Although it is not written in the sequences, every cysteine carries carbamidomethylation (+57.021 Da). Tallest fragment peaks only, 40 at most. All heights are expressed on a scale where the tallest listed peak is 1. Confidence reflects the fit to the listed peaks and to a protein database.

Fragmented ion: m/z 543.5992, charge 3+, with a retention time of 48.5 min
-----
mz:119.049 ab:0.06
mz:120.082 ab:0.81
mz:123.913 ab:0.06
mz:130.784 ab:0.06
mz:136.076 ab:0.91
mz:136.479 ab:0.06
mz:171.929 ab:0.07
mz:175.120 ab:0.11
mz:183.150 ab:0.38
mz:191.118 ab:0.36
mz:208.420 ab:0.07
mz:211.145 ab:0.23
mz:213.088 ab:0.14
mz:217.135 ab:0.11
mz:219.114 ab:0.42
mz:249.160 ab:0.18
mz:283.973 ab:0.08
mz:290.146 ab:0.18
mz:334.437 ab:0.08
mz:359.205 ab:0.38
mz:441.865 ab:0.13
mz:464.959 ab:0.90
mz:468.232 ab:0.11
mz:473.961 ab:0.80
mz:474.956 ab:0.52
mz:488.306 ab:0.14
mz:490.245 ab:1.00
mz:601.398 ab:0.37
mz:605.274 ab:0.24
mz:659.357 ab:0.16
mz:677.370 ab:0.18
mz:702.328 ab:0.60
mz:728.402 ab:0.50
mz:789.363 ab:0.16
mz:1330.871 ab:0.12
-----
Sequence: FAFTPIYSPDMPSR
Confidence: 99%
Modified residues: none | Precursor mass error: +3.3 ppm | Explained intensity: 57% | Bonds covered: 8 of 13 | Protein match: E3 ubiquitin-protein ligase MARCHF6 (MARCHF6, O60337) | Species: Homo sapiens | Neutral mass: 1627.776 Da
Peak identities:
-----
mz:119.049 ab:0.06 "?"
mz:120.082 ab:0.81 "imm. F"
mz:123.913 ab:0.06 "?"
mz:130.784 ab:0.06 "?"
mz:136.076 ab:0.91 "imm. Y"
mz:136.479 ab:0.06 "?"
mz:171.929 ab:0.07 "?"
mz:175.120 ab:0.11 "y1"
mz:183.150 ab:0.38 "int PI-CO"
mz:191.118 ab:0.36 "a2"
mz:208.420 ab:0.07 "?"
mz:211.145 ab:0.23 "int PI"
mz:213.088 ab:0.14 "int PD"
mz:217.135 ab:0.11 "?"
mz:219.114 ab:0.42 "b2"
mz:249.160 ab:0.18 "?"
mz:283.973 ab:0.08 "?"
mz:290.146 ab:0.18 "?"
mz:334.437 ab:0.08 "?"
mz:359.205 ab:0.38 "y3"
mz:441.865 ab:0.13 "?"
mz:464.959 ab:0.90 "?"
mz:468.232 ab:0.11 "?"
mz:473.961 ab:0.80 "?"
mz:474.956 ab:0.52 "?"
mz:488.306 ab:0.14 "?"
mz:490.245 ab:1.00 "y4"
mz:601.398 ab:0.37 "?"
mz:605.274 ab:0.24 "y5"
mz:659.357 ab:0.16 "b6-H2O"
mz:677.370 ab:0.18 "b6"
mz:702.328 ab:0.60 "y6"
mz:728.402 ab:0.50 "?"
mz:789.363 ab:0.16 "y7"
mz:1330.871 ab:0.12 "?"
-----

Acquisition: Sampled organism(s): Homo sapiens. The protease used was trypsin. MS2 fragmentation method: HCD.